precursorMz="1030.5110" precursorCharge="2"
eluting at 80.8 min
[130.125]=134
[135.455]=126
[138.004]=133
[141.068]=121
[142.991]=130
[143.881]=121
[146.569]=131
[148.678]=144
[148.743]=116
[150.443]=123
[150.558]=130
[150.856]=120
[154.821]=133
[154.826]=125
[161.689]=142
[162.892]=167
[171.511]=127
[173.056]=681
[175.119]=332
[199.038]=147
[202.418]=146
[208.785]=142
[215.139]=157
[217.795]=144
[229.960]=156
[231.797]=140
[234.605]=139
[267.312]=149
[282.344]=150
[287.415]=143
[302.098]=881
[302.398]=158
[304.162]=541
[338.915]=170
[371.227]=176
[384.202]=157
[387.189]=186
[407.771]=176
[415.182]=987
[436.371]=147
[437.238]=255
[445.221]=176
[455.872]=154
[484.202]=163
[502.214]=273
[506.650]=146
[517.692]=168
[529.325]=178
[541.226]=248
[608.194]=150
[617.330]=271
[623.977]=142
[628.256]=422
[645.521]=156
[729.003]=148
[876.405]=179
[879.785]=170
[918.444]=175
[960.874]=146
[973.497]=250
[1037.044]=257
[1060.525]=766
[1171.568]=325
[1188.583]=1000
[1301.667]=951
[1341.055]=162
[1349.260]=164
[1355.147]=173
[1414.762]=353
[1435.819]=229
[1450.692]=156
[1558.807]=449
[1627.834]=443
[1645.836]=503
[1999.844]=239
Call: (carb)-EELSGSLLQSVQEALEER
Probability: 99%
Theoretical neutral mass: 2059.0069 Da | Mass error: +0.2 ppm | Intensity explained: 53% | Species: Homo sapiens | Observed mass: 2059.007 Da | Order not shown by the fragments: G5-S6, V11-E13, A14-E16
Identified fragments:
| m/z | ion |
|---|---|
| 173.056 | b1 |
| 175.119 | y1 |
| 302.098 | b2 |
| 304.162 | y2 |
| 371.227 | internal-GSLL |
| 387.189 | a3 |
| 415.182 | b3 |
| 484.202 | b4-H2O |
| 502.214 | b4 |
| 541.226 | b5-H2O |
| 617.330 | y5 |
| 628.256 | b6-H2O |
| 973.497 | y8 |
| 1060.525 | y9 |
| 1171.568 | y10-NH3 |
| 1188.583 | y10 |
| 1301.667 | y11 |
| 1414.762 | y12 |
| 1558.807 | y14 |
| 1645.836 | y15 |

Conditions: The sample comes from Homo sapiens. Cleavage enzyme: trypsin. Ion dissociation was performed by HCD.